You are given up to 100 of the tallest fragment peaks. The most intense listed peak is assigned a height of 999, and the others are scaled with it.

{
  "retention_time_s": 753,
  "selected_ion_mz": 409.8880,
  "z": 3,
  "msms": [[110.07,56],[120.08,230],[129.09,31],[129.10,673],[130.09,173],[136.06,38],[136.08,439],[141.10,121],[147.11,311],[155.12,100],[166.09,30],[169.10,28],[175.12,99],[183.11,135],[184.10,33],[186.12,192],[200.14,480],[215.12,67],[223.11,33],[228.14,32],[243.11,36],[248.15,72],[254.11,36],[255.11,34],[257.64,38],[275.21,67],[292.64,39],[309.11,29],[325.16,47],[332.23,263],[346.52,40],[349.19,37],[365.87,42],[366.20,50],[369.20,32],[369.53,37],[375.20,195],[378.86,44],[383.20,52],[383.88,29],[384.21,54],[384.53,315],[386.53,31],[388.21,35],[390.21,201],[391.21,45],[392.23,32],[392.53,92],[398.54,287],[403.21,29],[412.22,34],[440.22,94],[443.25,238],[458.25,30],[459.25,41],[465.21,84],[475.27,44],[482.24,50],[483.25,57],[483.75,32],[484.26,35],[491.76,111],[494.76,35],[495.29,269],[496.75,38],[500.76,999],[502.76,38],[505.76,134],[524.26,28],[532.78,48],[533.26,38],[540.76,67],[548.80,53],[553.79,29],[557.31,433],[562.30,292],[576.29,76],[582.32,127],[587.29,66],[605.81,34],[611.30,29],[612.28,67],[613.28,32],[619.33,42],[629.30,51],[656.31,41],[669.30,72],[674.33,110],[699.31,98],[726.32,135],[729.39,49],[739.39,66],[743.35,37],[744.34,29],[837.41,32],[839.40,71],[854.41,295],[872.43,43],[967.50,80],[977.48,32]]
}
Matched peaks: {"y8++": 500.76, "y1-H2O+": 129.10, "a2+": 200.14, "imm. Y": 136.08, "y9++": 557.31, "y1+": 147.11, "y4+": 495.29, "y3+": 332.23, "y7++": 443.25, "imm. F": 120.08, "GK internal": 186.12, "y1-NH3+": 130.09, "y5+": 582.32, "y8-H2O++": 491.76, "y4++": 248.15, "y2+": 275.21, "y9-NH3++": 548.80, "b5-NH3+": 629.30, "b4-NH3+": 482.24, "y6+": 729.39, "YGK internal": 349.19, "b2+": 228.14}
Match: NLDRFSYGKK
Match confidence: almost certain
Modified residues: none | Monoisotopic mass: 1226.6408 Da | Mass error: +1.1 ppm | Cleavages seen: 9 of 9 | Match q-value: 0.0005 | Protein match: Uncharacterized protein (Amuc_1149, B2UR90) | Position in protein: 165-174 | Measured neutral mass: 1226.642 Da

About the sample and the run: Sample: Akkermansia muciniphila ATCC BAA-835. Experimental condition: strain: MucT (ATCC BAA-835); material: cells; medium: basal medium; treatment: vehicle control; time: 12 h. Digest: trypsin. These are HCD spectra acquired on Orbitrap Exploris 480.